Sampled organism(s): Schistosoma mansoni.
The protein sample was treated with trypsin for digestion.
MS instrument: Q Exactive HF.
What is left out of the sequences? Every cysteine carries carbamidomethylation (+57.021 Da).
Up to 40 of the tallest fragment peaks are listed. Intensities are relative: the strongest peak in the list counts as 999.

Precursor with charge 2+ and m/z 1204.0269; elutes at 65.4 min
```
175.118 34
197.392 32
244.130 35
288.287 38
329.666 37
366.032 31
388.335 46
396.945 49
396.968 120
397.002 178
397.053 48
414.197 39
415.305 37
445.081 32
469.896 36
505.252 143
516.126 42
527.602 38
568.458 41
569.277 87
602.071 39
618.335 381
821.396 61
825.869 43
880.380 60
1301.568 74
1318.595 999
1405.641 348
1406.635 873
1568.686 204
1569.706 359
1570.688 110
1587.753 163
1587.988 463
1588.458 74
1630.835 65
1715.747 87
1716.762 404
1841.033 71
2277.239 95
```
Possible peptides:
  SGVTSMEFYSPSENASDIGSWR (0.90)
Mods: none; Elemental formula: C103H151N27O38S; Monoisotopic mass: 2406.0434 Da; Matched intensity: 38%; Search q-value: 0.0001; Residues the ladder does not order: S1-V3, T4-E7, P11-D17, G19-W21
Peak labels:
- 175.118: y1
- 244.130: b3
- 414.197: b5-H2O
- 505.252: y4
- 618.335: y5
- 1301.568: y12-NH3
- 1318.595: y12
- 1405.641: y13
- 1568.686: y14
- 1715.747: y15